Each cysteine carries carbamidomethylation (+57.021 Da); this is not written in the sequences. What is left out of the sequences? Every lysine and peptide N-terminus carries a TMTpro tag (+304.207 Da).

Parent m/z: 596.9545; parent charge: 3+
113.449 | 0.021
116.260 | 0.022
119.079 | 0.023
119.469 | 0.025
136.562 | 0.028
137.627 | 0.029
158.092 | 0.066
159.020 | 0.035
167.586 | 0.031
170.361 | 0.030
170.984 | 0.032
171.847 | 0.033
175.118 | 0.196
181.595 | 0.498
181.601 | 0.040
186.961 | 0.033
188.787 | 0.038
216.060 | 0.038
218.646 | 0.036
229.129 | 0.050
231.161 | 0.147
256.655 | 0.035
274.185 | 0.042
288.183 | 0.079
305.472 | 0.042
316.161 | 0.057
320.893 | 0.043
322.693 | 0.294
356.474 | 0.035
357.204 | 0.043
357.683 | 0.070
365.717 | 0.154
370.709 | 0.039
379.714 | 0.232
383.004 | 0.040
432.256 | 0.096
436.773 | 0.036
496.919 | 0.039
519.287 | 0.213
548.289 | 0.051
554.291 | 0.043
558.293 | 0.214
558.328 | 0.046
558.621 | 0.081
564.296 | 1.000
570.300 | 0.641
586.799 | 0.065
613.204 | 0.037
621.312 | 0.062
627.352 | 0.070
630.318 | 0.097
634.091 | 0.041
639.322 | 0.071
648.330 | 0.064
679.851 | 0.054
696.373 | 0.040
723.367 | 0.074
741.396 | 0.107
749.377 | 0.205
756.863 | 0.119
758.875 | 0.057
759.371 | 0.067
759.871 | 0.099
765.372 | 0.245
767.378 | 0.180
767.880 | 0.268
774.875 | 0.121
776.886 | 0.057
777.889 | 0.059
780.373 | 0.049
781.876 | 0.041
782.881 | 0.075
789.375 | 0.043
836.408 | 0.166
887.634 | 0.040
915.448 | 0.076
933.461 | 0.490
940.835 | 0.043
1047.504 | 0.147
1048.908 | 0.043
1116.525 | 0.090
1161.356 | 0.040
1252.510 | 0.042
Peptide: RNS[Phospho]NPSTESVSAR
Assignment confidence: 99%
Precursor error: -4.0 ppm
Intensity explained: 46%
Bonds covered: 10 of 12
Protein's organism: Mus musculus
Residues the ladder does not order: V10-A12
Fragment matches: 564.30 [parent-H3PO4(3+)], 933.46 [y9], 322.69 [b3-H3PO4(2+)], 379.71 [b4-H3PO4(2+)], 519.29 [y5], 749.38 [y7], 175.12 [y1], 836.41 [y8], 1047.50 [y10], 231.16 [b1(2+)], 630.32 [y6-H2O], 432.26 [y4], 1116.53 [y11-H3PO4], 288.18 [b2(2+)], 915.45 [y9-H2O], 723.37 [b11-H3PO4(2+)], 158.09 [y1-NH3], 586.80 [b8-H3PO4(2+)], 648.33 [y6], 316.16 [y3-NH3], 679.85 [b10-H3PO4(2+)], 229.13 [y2-NH3], 558.33 [b2-NH3]

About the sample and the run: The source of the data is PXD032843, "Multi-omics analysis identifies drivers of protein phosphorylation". The sample was taken from Mus musculus. The proteins were cleaved with trypsin. Dissociation method: HCD.